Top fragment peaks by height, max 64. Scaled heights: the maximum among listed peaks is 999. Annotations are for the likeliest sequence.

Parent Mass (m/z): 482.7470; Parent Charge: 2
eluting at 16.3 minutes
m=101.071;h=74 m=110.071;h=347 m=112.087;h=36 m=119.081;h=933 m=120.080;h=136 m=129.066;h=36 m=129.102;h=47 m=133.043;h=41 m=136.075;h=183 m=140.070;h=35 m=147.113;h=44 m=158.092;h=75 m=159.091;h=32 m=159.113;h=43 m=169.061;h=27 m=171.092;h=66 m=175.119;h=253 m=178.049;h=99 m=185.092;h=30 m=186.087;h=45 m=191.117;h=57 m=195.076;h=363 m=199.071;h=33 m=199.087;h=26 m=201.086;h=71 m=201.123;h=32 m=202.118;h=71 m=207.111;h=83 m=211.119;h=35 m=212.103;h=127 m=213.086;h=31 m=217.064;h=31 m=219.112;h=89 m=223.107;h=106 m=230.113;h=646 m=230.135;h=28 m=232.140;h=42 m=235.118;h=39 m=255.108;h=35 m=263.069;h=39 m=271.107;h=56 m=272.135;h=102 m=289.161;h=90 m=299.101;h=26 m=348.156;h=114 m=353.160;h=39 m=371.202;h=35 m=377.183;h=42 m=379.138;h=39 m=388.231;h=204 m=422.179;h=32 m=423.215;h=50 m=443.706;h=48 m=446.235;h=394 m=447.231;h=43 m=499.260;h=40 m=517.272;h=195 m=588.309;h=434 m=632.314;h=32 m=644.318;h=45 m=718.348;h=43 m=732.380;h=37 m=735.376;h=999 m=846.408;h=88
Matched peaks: 175.119 is y(1); 289.161 is y(2); 388.231 is y(3); 517.272 is y(4); 588.309 is y(5); 735.376 is y(6); 230.113 is b(2); 377.183 is b(3); 158.092 is y(1)-NH3; 272.135 is y(2)-NH3; 371.202 is y(3)-NH3; 499.260 is y(4)-H2O; 718.348 is y(6)-NH3; 846.408 is y(7)-NH3; 423.215 is y(7)-H2O++; 212.103 is b(2)-H2O; 213.086 is b(2)-NH3; 202.118 is a(2); 191.117 is internal FA-CO; 201.086 is internal AE; 219.112 is internal FA; 348.156 is internal FAE; 101.071 is imm(Q); 112.087 is imm(R-NH3); 120.080 is imm(F)
Suggested sequence: TQFAEVNR
P(correct): 0.99
PTMs: none
Chemical formula: C41H65N13O14
Error: +2.1 ppm
Share of listed intensity explained: 53%
Backbone bonds with an ion: 6 of 7
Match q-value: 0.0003
Organism: Salmo salar

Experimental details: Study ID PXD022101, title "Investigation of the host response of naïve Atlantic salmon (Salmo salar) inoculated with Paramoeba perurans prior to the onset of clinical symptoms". The sample originates from Salmo salar. Sample details: material: blood serum. The digest was prepared with trypsin. The mass spectrometer used was Q Exactive, with HCD as the fragmentation method.